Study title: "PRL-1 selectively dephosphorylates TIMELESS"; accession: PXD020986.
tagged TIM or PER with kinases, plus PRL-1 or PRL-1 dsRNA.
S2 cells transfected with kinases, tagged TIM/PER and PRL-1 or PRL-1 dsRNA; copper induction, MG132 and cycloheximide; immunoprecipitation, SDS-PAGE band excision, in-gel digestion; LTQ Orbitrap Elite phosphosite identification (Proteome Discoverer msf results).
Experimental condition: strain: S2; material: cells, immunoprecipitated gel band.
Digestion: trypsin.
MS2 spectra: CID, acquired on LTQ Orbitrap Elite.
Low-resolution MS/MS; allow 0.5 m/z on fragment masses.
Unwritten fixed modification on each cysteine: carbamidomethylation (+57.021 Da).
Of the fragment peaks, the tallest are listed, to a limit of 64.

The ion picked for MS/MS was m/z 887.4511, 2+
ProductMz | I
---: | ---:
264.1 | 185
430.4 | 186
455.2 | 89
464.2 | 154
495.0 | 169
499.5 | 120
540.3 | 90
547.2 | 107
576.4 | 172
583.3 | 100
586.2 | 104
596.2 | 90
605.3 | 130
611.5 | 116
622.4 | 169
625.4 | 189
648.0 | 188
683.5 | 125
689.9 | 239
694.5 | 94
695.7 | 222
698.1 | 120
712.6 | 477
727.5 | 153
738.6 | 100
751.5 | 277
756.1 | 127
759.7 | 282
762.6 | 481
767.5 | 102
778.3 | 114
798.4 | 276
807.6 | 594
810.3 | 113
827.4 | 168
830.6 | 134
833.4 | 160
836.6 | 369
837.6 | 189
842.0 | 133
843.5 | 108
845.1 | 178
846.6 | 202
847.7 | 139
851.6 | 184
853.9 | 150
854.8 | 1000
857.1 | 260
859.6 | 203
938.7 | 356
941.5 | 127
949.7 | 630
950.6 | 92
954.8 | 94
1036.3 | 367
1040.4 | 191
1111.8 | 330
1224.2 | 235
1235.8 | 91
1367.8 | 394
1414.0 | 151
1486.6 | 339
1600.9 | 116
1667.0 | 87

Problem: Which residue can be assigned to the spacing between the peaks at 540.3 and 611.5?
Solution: Peak-to-peak difference 71.2; matches alanine (A), residue mass 71.0.

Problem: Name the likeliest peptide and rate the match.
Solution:
1) [-17.0265]-QANENATLLFQCLIR [99%]

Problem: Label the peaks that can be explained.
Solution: 836.6 y6 | 949.7 y7 | 540.3 b5 | 611.5 b6 | 712.6 b7 | 938.7 b9 | 1486.6 b13 | 694.5 b7-H2O | 807.6 b8-H2O | 837.6 y6 isotope | 950.6 y7 isotope

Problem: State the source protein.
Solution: DNA-directed RNA polymerase II subunit RPB1 (Polr2A, P04052), residues 1024 to 1038 (other genes whose proteins hold it: 3).